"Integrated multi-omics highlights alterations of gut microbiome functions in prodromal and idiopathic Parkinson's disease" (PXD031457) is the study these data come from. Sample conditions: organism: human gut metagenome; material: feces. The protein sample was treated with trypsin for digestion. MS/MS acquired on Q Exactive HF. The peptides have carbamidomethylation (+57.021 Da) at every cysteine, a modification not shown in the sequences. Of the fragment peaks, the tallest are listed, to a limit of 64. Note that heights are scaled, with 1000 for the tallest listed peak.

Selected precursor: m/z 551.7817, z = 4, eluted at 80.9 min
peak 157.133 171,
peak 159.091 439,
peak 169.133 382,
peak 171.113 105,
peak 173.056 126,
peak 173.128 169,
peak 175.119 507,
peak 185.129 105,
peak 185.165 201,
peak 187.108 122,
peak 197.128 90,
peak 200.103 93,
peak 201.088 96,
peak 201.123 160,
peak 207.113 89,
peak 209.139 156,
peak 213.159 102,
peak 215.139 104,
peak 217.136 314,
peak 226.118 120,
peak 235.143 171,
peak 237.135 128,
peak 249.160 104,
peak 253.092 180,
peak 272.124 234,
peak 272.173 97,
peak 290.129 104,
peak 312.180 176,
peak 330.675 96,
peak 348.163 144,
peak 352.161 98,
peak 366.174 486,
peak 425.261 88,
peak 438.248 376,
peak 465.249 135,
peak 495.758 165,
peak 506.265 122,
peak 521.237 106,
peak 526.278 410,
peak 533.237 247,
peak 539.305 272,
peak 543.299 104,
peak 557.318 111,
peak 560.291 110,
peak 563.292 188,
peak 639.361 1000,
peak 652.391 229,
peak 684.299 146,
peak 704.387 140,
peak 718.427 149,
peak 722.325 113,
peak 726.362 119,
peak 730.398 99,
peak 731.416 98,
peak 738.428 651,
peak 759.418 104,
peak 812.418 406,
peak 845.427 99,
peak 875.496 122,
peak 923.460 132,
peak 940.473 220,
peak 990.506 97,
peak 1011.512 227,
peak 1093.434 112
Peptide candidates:
#1 GDVYPTHGLGPVAQCLNIHR [99%]
Precursor error: +0.9 ppm
Backbone bonds with an ion: 10 of 19
Measured neutral mass: 2203.098 Da
Residues the ladder does not order: G1-D2, Y4-V12
Assigned peaks:
  175.119 y1
  312.180 y2
  425.261 y3
  539.305 y4
  652.391 y5
  812.418 y6
  940.473 y7
  1011.512 y8
  506.265 y8++
  173.056 b2
  272.124 b3
  923.460 y7-NH3
  563.292 int PTHGLG